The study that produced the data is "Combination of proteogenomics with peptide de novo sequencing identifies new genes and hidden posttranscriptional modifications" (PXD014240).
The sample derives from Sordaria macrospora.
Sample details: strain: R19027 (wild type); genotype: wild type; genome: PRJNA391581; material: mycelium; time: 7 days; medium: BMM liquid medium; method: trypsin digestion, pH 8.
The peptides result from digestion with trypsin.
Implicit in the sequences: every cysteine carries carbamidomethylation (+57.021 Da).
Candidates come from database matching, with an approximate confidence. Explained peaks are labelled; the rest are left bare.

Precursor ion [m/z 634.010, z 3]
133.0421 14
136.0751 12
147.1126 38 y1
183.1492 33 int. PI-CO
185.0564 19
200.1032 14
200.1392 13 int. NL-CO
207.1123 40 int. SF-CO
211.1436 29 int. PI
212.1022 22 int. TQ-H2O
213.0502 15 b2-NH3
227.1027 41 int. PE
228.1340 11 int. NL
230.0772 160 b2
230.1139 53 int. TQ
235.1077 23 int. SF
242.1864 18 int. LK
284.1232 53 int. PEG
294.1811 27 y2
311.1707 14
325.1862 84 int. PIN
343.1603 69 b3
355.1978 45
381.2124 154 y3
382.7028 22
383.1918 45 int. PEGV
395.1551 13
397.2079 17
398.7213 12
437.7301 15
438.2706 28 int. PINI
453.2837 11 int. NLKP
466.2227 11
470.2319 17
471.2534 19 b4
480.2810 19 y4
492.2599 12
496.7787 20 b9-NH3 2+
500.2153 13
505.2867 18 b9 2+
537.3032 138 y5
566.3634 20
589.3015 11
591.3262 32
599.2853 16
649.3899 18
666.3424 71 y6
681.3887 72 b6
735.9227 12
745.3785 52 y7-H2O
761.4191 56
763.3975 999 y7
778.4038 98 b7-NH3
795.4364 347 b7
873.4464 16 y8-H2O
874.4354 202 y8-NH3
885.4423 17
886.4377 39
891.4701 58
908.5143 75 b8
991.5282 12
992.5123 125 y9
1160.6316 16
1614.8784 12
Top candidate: DNLKPINITQPEGVSFK
Est. probability: 0.99
Monoisotopic mass: 1899.0102 Da
Share of listed intensity explained: 85%
Backbone bonds with an ion: 14 of 16
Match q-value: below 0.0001
Measured neutral mass: 1899.008 Da
Residues the ladder does not order: D1-N2, P5-I6